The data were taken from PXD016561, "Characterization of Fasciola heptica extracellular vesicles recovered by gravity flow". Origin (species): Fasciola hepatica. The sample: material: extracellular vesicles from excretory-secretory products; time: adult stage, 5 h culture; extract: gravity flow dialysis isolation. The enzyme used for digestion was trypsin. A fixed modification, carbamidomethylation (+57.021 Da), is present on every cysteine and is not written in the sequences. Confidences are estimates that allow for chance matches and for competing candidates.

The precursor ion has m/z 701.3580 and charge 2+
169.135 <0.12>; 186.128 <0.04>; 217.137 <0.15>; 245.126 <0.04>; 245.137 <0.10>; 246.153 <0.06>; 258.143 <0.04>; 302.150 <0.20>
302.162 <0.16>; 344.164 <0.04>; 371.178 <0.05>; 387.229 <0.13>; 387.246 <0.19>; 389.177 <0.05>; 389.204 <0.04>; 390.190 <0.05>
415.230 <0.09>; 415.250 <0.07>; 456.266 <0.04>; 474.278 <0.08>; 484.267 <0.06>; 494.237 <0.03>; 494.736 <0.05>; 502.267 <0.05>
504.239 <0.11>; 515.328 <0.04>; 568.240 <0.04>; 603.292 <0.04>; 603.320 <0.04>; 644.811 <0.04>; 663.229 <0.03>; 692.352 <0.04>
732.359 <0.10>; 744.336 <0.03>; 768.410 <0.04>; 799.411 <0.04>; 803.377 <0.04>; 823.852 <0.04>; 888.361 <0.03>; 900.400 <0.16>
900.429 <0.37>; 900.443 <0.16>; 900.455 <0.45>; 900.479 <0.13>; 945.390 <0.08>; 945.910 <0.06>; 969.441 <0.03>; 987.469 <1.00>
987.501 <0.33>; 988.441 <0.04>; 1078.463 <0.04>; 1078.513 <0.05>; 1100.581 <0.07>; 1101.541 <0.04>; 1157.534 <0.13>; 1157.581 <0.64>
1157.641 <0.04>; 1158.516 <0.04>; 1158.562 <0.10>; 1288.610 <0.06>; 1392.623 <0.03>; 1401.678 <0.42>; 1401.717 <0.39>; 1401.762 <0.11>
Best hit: LMGISPAEVEEAR
Confidence in the match: almost certain
Next best: nothing close
Modified residues: none
Molecular formula: C59H100N16O21S
Mass error: +3.2 ppm
Explained intensity: 41%
Cleavages seen: 10 of 12
From protein: Protein phosphatase 1 regulatory subunit 16A (D915_004927, A0A4E0RAZ6)
Taxon: Fasciola hepatica
Neutral mass: 1400.701 Da
Order taken from the database: A12-R13
Ions assigned: y_9 = 987.469, y_11 = 1157.581, b_3 = 302.150, y_8 = 900.443, a_2 = 217.137, y_4 = 504.239, y_6 = 732.359, b_2 = 245.137, b_4 = 415.230, b_5-18 = 484.267, y_2 = 246.153, y_12 = 1288.610, b_5 = 502.267, y_7 = 803.377, b_8 = 799.411, y_5 = 603.320, prec-18^2 = 692.352, int GIS = 258.143, y_12^2 = 644.811, y_9^2 = 494.237, y_9-18 = 969.441